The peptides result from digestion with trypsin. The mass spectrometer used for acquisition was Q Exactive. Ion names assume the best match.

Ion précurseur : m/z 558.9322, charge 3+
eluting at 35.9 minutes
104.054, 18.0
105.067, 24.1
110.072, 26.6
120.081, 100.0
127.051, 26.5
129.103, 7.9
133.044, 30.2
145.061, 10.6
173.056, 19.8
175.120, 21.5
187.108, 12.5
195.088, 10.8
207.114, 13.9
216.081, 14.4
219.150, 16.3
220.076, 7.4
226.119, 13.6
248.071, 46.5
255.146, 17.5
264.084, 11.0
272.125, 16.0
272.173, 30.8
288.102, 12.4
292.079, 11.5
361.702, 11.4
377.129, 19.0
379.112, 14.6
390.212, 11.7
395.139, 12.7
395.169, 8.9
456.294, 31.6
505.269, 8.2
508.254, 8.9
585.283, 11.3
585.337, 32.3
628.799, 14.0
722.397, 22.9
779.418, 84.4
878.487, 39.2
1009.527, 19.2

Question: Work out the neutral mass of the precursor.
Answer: The expression (m/z − 1.00728) × 3 evaluates to 1673.775 Da.

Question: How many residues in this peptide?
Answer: 15 residues long.

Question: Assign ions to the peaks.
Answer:
ion	m/z
y(1)	175.120
y(2)	272.173
y(4)	456.294
y(5)	585.337
y(6)	722.397
y(6) 2+	361.702
y(7)	779.418
y(7) 2+	390.212
y(8)	878.487
y(9)	1009.527
y(9) 2+	505.269
y(10) 2+	585.283
y(11) 2+	628.799
b(2)	173.056
b(3)	272.125
y(2)-NH3	255.146
a(2)	145.061
GH internal	195.088
SC(+57.02)-CO internal	220.076
SC(+57.02) internal	248.071
C(+57.02)M-CO internal	264.084
C(+57.02)M internal	292.079
FSC(+57.02)-H2O internal	377.129
SC(+57.02)M internal	379.112
FSC(+57.02) internal	395.139
GHEA internal	395.169
immonium M	104.054
immonium H	110.072
immonium F	120.081
immonium C(cam)	133.044

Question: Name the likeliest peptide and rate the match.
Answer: GDVFSC(+57.02)MVGHEALPR (confidence 99%)